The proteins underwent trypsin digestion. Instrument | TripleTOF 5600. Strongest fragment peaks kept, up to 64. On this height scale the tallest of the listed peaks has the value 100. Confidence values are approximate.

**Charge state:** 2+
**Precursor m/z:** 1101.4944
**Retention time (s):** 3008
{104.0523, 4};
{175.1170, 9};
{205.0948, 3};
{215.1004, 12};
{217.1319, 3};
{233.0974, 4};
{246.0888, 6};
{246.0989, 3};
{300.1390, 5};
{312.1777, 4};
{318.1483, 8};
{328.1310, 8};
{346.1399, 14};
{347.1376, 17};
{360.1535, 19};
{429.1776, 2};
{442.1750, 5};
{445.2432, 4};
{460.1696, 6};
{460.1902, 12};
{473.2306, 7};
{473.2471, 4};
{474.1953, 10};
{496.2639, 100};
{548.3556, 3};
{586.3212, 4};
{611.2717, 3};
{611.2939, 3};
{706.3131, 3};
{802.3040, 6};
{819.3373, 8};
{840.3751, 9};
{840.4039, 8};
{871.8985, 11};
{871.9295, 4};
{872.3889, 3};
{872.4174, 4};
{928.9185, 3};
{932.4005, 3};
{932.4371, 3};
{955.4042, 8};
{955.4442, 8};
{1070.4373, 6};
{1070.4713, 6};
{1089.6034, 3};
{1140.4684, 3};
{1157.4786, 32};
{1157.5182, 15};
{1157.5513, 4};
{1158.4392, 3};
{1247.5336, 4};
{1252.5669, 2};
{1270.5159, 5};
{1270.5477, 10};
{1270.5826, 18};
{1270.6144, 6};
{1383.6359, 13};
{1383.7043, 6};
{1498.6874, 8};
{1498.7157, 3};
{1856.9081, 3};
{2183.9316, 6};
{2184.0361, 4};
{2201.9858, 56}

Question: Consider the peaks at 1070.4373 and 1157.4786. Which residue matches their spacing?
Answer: It works out to 87.0413, which fits serine (S) (residue mass 87.0320).

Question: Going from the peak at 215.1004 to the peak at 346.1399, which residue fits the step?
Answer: The distance between the peaks is 131.0395, which fits the residue mass of methionine (M), 131.0405.

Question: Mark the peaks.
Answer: {"104.0523": "Imm-M", "175.1170": "y_1", "215.1004": "b_2", "246.0888": "int(MN)", "312.1777": "y_2", "318.1483": "a_3", "328.1310": "b_3-H2O", "346.1399": "b_3", "347.1376": "int(TMN)", "360.1535": "int(PFD)", "442.1750": "b_4-H2O", "460.1902": "b_4", "474.1953": "int(NPFD)", "496.2639": "y_4", "586.3212": "int(PFDLL)", "611.2939": "y_5", "802.3040": "b_7-NH3", "819.3373": "b_7", "840.4039": "y_7", "871.8985": "y_15++", "928.9185": "y_16++", "932.4005": "b_8", "955.4042": "y_8", "1070.4373": "y_9", "1140.4684": "y_10-NH3", "1157.4786": "y_10", "1252.5669": "y_11-H2O", "1270.5826": "y_11", "1383.6359": "y_12", "1498.6874": "y_13"}

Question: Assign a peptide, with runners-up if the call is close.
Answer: (ac)-ATMNPFDLLSDDTQDPSHR
Conf.: 99%

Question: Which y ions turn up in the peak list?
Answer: y1, y2, y4, y5, y7, y8, y9, y10, y11, y12, y13, y15 and y16.

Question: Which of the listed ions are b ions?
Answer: b2, b3, b4, b7 and b8.

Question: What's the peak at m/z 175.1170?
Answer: At m/z 175.1170: y_1, corresponding to the last residue (R), charge 1+.